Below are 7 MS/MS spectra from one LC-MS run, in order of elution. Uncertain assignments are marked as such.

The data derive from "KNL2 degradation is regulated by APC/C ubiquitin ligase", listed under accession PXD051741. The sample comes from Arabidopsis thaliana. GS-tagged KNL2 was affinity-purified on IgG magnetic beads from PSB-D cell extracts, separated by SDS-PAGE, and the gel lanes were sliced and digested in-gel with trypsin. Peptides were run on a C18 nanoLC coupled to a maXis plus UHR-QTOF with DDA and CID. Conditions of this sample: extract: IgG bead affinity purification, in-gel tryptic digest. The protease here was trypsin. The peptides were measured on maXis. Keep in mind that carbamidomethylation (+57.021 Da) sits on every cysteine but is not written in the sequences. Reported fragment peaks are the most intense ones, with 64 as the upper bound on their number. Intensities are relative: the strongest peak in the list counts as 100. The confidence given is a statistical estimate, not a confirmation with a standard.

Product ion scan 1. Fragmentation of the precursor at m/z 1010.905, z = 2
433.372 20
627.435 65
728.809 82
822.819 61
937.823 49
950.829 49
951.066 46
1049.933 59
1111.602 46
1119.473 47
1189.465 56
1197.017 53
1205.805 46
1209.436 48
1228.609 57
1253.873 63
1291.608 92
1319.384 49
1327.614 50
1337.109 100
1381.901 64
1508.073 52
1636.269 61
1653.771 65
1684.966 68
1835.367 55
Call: no peptide assigned

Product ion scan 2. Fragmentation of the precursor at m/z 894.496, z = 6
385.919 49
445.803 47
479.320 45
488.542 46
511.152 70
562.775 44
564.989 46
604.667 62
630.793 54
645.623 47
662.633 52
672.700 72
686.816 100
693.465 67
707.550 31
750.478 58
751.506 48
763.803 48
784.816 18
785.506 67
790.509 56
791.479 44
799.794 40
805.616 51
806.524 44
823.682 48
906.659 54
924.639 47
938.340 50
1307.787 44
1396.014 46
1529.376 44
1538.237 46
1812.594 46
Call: unidentified

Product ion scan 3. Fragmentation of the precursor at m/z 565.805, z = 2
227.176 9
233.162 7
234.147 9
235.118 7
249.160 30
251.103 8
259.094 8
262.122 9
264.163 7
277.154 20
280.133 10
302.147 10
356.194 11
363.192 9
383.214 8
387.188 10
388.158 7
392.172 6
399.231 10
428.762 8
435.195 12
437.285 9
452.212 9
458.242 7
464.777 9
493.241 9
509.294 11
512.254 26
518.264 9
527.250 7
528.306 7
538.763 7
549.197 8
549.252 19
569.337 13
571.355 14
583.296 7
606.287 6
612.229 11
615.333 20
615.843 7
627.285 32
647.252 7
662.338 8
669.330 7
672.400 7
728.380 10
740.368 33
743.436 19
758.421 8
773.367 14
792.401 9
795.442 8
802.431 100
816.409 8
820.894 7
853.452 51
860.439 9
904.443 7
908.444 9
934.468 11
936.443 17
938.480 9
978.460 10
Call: LLNQLADESK
Certainty: 75%
Ions assigned: [(227.176, "b2"), (234.147, "y2"), (363.192, "y3"), (387.188, "y7-17(2+)"), (549.252, "y5"), (662.338, "y6"), (773.367, "y7-17"), (904.443, "y8")]

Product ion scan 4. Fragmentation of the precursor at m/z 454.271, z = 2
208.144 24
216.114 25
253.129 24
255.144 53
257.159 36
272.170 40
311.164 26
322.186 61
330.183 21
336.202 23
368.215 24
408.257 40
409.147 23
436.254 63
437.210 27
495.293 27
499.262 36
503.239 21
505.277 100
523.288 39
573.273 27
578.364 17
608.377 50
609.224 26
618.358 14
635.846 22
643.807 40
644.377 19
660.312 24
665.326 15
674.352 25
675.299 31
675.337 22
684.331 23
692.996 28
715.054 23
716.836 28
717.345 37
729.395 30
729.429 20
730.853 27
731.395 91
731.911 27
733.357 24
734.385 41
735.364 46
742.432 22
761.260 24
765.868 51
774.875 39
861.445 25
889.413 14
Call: no peptide assigned

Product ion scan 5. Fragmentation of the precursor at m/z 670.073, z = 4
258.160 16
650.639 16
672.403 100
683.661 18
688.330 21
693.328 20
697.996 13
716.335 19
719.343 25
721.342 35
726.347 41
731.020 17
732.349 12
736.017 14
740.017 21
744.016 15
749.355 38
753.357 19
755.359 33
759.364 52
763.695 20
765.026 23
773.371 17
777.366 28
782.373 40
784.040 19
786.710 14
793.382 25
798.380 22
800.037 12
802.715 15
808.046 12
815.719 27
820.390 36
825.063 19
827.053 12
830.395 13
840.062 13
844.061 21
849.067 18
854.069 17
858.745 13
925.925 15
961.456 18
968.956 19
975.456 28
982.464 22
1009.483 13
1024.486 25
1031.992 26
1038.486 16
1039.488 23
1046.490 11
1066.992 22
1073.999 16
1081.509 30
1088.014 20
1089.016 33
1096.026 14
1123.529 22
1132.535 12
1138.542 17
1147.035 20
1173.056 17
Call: not identified

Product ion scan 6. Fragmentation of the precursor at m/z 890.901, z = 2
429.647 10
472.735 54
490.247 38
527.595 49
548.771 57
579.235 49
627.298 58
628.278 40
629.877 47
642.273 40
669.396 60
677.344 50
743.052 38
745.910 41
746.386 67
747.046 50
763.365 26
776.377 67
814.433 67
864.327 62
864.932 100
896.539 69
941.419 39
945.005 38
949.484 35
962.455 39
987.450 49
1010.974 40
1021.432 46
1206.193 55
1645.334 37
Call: no reliable match

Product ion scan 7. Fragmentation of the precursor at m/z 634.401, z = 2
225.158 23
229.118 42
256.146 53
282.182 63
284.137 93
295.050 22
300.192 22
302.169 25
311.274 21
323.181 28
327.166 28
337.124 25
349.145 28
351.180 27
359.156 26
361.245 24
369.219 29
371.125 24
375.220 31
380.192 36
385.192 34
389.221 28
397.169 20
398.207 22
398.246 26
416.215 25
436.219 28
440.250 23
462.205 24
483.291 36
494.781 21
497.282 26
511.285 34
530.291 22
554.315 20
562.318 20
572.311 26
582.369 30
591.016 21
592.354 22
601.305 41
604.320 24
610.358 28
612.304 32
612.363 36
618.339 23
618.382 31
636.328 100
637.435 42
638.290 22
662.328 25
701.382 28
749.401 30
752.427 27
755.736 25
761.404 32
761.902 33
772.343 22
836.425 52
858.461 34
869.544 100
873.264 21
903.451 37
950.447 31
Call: VTVVPSAAALVIK
Certainty: 55%
Ions assigned: [(282.182, "b3-18"), (300.192, "b3"), (869.544, "y9")]